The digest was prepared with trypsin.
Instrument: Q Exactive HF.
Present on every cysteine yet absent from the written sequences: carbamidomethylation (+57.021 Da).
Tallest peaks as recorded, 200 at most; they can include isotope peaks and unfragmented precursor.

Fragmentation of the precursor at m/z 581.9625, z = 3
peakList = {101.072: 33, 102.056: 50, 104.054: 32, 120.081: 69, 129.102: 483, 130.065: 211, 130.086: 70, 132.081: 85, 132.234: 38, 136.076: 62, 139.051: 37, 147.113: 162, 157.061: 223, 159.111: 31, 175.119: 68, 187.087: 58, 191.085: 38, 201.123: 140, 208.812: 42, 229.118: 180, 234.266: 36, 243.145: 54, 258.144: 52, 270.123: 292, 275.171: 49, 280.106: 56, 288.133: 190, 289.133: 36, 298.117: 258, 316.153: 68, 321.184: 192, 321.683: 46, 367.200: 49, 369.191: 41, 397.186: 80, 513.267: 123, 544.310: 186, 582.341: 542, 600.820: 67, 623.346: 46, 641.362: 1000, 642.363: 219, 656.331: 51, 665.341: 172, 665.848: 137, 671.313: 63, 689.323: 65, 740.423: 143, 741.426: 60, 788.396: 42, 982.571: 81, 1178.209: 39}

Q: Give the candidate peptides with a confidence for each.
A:
1. EWVESMGGKVPPATQK: 99%

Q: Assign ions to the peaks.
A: 641.362 -> y6 | 129.102 -> y1-H2O | 298.117 -> b2-H2O | 642.363 -> y6 13C | 321.184 -> y6²⁺ | 288.133 -> a2 | 544.310 -> y5 | 229.118 -> internal VE | 665.341 -> y13²⁺ | 147.113 -> y1 | 740.423 -> y7 | 201.123 -> internal VE-CO | 665.848 -> y13²⁺ 13C | 982.571 -> y10 | 397.186 -> b3-H2O | 130.086 -> y1-NH3 | 600.820 -> y12²⁺ | 741.426 -> y7 13C | 243.145 -> internal GGK | 258.144 -> y2-NH3 | 656.331 -> y13-H2O²⁺ | 102.056 -> a1 | 367.200 -> internal PPAT | 275.171 -> y2 | 321.683 -> y6²⁺ 13C | 623.346 -> y6-H2O | 101.072 -> imm. Q | 104.054 -> imm. M

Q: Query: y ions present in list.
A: y1, y2, y5, y6, y7, y10, y12 and y13.

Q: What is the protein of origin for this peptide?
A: Putative protein FAM10A5 (ST13P5, Q8NFI4), residues 33 to 48; number of other genes with the same peptide: 1.